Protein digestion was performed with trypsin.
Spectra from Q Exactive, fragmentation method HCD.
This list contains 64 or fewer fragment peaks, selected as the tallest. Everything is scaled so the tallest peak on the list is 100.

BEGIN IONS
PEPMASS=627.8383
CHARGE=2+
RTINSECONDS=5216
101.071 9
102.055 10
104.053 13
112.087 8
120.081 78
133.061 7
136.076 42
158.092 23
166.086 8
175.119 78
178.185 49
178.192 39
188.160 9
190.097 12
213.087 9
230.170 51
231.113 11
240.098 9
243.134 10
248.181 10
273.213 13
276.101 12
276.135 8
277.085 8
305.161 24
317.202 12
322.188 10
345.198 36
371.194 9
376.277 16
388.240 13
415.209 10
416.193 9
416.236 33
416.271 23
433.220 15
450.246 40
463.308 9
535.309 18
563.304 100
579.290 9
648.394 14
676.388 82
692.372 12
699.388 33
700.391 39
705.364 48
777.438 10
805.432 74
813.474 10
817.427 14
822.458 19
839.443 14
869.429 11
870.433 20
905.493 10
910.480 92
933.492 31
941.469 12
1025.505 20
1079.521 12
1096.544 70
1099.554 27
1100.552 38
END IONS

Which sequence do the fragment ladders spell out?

For the precursor at m/z 627.8383 in charge state 2+, the neutral mass is 1253.662 Da.

y series (read from the C-terminus; start 19.018, water plus a proton):
y1 175.119: +156.101 = R
y2 322.188: +147.069 = F
y3 450.246: +128.058 = Q
y4 579.290: +129.044 = E
y5 692.372: +113.082 = L/I
y6 839.443: +147.071 = F
y7 910.480: +71.037 = A
Subtract the last y ion from the whole peptide (MH+): 344.19 = D with the terminal +229.16

Stepping through the b ions from the N-terminus, beginning from a proton (1.007):
b1 345.198: +344.191 = D with the terminal +229.16
b2 416.236: +71.038 = A
b3 563.304: +147.068 = F
b4 676.388: +113.084 = L/I
b5 805.432: +129.044 = E
b6 933.492: +128.060 = Q
Spacing between the final b ion and MH+ minus water: 303.17 = a gap that may be F + R (this step gives no order)

So the match is [TMT6plex]-DAFLEQFR, and its mass works out to 1253.661 Da. These steps cannot tell L from I.

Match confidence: confident
Annotated peaks:
101.071  Q immonium
102.055  E immonium
112.087  R-17 immonium
120.081  F immonium
158.092  y1-17
175.119  y1
230.170  tag ion
243.134  LE internal
276.135  QF internal
305.161  y2-17
317.202  a1
322.188  y2
345.198  b1
371.194  LEQ internal
388.240  a2
416.236  b2
433.220  y3-17
450.246  y3
535.309  a3
563.304  b3
579.290  y4
648.394  a4
676.388  b4
692.372  y5
777.438  a5
805.432  b5
839.443  y6
905.493  a6
910.480  y7
933.492  b6